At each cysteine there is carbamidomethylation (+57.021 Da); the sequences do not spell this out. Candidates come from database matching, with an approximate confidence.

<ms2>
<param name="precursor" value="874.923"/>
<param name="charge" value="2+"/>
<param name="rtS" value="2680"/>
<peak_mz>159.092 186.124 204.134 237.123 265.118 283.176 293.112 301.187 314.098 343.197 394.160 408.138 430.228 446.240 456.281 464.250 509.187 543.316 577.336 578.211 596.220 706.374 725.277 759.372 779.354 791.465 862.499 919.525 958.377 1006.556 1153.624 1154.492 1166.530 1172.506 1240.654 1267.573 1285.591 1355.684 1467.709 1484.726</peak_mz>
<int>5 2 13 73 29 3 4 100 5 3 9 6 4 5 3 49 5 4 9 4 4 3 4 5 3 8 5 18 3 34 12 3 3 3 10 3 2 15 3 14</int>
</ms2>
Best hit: TYEDSFSGAK(+86.04)IYPGK
Match probability: 90%
Alternative assignments: n/a
Formula: C80H117N17O27 | Measured neutral mass: 1747.831 Da | Order not shown by the fragments: T1-Y2, G14-K15
Peak assignments: y3 = 301.187; a2 = 237.123; y4 = 464.250; y9 = 1006.556; b2 = 265.118; y8 = 919.525; y12 = 1355.684; y13 = 1484.726; y2 = 204.134; y10 = 1153.624; y11 = 1240.654; y5 = 577.336; b3 = 394.160; y6 = 791.465; internal-YED = 408.138; y4-18 = 446.240; b4 = 509.187; y7 = 862.499; internal-YE = 293.112; b5 = 596.220; b5-18 = 578.211; internal-SGAK(+86.04) = 430.228; b6-18 = 725.277; b10-18 = 1154.492; y3-18 = 283.176; internal-GAK(+86.04) = 343.197; y13-17 = 1467.709; b11-18 = 1267.573; internal-GAK(+86.04)I = 456.281; b9 = 958.377; b10 = 1172.506; b11 = 1285.591; y2-18 = 186.124

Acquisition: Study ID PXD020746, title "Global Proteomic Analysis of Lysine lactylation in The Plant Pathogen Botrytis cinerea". Conditions of this sample: organism: Botrytis cinerea; strain: B05.10; material: mycelium; genotype: wild type; medium: YEPD; extract: anti-lactyllysine enriched tryptic peptides. Digestion enzyme: trypsin. Instrument: Q Exactive HF (fragmentation by HCD).